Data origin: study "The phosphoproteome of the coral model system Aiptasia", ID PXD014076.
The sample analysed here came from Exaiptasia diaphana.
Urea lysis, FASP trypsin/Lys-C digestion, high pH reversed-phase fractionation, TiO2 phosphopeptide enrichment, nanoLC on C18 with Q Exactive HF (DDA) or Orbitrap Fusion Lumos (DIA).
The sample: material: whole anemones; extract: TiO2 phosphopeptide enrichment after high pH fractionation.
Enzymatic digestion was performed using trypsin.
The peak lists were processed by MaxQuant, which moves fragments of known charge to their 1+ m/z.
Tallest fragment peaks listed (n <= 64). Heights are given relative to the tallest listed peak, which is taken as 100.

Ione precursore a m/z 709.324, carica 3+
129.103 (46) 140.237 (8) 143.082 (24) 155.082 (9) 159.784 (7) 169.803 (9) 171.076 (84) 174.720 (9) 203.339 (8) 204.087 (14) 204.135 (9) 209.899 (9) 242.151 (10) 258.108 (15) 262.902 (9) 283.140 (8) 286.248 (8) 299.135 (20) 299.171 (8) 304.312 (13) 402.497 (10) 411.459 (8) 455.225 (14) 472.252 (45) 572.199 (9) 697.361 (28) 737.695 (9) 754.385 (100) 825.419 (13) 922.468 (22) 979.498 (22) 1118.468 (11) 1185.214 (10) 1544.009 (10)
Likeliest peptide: GAP[+15.9949]GSQGKDGEM[+15.9949]GPAGPQGPNGK
Est. probability: 30%
Peak labels: 204.135 (y2), 472.252 (y5), 697.361 (y7), 754.385 (y8), 825.419 (y9), 922.468 (y10), 979.498 (y11), 299.135 (b4), 129.103 (y1-H2O), 455.225 (y5-NH3), 143.082 (int(P[+15.9949]G-CO)), 155.082 (int(GP)), 171.076 (int(P[+15.9949]G)), 258.108 (int(P[+15.9949]GS)), 283.140 (int(GPQ))